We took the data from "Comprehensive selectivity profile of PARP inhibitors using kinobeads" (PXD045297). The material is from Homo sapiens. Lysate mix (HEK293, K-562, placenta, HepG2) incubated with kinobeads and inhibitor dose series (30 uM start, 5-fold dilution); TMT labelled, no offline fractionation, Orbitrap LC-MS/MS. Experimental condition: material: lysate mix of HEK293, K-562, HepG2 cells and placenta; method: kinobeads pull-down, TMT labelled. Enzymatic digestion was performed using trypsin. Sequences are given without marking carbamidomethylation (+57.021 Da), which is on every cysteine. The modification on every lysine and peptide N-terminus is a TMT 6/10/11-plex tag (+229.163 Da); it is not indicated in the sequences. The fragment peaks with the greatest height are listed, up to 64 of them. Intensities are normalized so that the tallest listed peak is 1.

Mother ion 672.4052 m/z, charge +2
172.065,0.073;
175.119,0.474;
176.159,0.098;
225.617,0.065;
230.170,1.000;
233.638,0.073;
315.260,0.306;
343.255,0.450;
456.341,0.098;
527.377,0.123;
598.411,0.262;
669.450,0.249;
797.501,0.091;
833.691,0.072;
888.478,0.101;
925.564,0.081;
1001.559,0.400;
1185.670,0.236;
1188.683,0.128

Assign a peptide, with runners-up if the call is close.
LLAAAQQMLR
ID confidence: near certain, 99%

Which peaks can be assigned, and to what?
175.119 (y_1+); 230.170 (whole tag); 315.260 (a_1+); 343.255 (b_1+); 456.341 (b_2+); 527.377 (b_3+); 598.411 (b_4+); 669.450 (b_5+); 797.501 (b_6+); 888.478 (y_8+); 925.564 (b_7+); 1001.559 (y_9+)

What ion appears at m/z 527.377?
The signal at m/z 527.377 is annotated b_3+: the first 3 residues (LLA), charge 1+.